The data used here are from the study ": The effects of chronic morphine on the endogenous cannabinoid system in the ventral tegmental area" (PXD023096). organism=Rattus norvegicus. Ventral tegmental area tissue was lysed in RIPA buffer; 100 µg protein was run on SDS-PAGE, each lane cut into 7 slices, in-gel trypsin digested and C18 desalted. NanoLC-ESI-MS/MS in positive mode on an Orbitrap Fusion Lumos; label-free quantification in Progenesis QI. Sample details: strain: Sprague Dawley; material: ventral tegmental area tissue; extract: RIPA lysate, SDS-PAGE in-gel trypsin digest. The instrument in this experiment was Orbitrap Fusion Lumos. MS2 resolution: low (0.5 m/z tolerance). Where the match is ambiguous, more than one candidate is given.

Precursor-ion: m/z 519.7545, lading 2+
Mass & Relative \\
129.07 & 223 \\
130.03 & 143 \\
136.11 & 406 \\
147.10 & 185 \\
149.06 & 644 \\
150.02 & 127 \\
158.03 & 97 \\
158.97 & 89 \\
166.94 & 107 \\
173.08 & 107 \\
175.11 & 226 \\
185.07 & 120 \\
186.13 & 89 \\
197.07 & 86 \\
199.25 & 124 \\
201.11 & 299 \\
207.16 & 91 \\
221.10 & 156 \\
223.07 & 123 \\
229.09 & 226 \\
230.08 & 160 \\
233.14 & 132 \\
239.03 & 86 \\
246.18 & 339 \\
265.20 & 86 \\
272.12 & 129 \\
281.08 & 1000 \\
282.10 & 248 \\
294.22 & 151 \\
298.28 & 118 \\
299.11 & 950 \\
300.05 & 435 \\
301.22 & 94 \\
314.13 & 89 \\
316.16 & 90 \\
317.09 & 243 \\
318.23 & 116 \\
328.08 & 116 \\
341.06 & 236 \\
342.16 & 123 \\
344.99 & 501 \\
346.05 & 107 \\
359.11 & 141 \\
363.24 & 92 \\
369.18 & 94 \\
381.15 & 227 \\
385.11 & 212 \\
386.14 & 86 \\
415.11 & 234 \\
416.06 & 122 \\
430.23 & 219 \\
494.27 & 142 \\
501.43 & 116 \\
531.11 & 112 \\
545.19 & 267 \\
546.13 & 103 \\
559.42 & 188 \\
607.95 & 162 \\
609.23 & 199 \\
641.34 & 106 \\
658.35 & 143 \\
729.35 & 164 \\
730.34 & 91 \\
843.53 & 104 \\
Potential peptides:
1) MNALDLSM(ox)K: near certain, 99%
PTMs: oxidation on M8; Precursor mass error: +5.7 ppm; Organism: Rattus norvegicus; Precursor neutral mass: 1037.494 Da
Fragment annotation:
129.07 y1-H2O
147.10 y1
229.09 b2-NH3
246.18 b2
294.22 y2
299.11 b3-H2O
317.09 b3
381.15 y3
430.23 b4
494.27 y4
545.19 b5
546.13 b5 M+1
609.23 y5
658.35 b6